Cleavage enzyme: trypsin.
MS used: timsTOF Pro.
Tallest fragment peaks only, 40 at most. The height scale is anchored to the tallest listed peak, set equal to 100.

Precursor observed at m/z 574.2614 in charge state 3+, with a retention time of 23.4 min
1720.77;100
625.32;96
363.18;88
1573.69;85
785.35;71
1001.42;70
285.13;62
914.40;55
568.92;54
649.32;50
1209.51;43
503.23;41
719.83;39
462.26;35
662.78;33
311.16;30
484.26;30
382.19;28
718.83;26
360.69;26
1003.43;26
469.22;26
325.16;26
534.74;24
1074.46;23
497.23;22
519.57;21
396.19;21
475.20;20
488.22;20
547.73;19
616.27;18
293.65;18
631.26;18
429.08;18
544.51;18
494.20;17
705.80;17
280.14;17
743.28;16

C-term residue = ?
Lysine, i.e. K.

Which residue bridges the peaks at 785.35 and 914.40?
Difference 129.05, in line with glutamate (E) (residue mass 129.04).

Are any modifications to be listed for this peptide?
Yes, carbamidomethylation on C9.

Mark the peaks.
1720.77 is parent, 625.32 is y5, 363.18 is y3, 1573.69 is y13, 785.35 is y6, 1001.42 is y8, 285.13 is b2, 914.40 is y7, 649.32 is b5, 1209.51 is y10, 462.26 is y4, 718.83 is y12²⁺, 360.69 is b6²⁺, 325.16 is b5²⁺

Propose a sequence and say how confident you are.
FHLNHASEC[Carbamidomethyl]YVSEK
Confidence in the match: secure
Next best: n/a

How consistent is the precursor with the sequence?
The deviation from the calculated m/z of 574.2631 is -3.0 ppm.

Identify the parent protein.
Amino acid transporter heavy chain SLC3A1 (slc3a1, A0A8C2L802, Cyprinus carpio), residues 653 to 666 (not unique: other genes encoding it, 3).

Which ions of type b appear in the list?
b2, b5 and b6.

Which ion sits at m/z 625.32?
The annotation at m/z 625.32 is y5, which stands for the last 5 residues (YVSEK), charge 1+.